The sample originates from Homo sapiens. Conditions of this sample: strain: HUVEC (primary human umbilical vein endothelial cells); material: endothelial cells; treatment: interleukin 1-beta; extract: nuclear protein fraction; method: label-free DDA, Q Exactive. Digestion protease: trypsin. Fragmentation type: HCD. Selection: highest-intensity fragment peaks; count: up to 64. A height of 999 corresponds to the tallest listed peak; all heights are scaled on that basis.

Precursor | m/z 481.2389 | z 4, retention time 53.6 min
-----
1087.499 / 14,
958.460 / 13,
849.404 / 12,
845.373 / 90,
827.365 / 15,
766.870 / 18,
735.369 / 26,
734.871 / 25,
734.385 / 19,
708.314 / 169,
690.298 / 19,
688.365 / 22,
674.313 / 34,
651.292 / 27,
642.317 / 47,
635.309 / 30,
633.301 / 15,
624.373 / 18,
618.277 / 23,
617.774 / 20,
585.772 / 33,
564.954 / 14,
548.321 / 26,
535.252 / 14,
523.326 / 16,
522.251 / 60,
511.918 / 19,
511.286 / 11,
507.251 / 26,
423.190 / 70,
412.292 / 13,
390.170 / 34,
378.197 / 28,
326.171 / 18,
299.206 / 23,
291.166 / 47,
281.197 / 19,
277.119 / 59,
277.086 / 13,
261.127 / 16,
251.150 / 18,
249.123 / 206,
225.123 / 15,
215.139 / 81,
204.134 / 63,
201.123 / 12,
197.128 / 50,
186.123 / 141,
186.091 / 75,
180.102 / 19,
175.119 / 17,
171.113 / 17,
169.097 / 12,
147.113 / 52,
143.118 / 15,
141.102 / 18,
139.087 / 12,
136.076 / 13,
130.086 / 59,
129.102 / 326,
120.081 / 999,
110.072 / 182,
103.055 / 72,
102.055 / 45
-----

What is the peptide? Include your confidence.
FELGKLM[Oxidation]ELHGEGSSSGK, 99%

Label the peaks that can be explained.
imm E = 102.055; imm H = 110.072; imm F = 120.081; y1-H2O = 129.102; y1-NH3 = 130.086; internal LG-CO = 143.118; y1 = 147.113; internal LG = 171.113; y2-H2O = 186.123; y2 = 204.134; a2 = 249.123; internal LH = 251.150; internal LM[Oxidation] = 261.127; internal M[Oxidation]E = 277.086; b2 = 277.119; y3 = 291.166; internal LGK = 299.206; y4 = 378.197; internal LM[Oxidation]E = 390.170; internal LGKL = 412.292; y9 2+ = 423.190; y6 = 522.251; y11-H2O 2+ = 535.252; y12-CH4SO 2+ = 585.772; y12 2+ = 617.774; y12 2+ isotope = 618.277; y13-CH4SO 2+ = 642.317; y7 = 651.292; y13 2+ = 674.313; y8-H2O = 690.298; y8 = 708.314; y15-CH4SO 2+ = 734.871; y15-CH4SO 2+ isotope = 735.369; y15 2+ = 766.870; y9-H2O = 827.365; y9 = 845.373; y10 = 958.460; y11 = 1087.499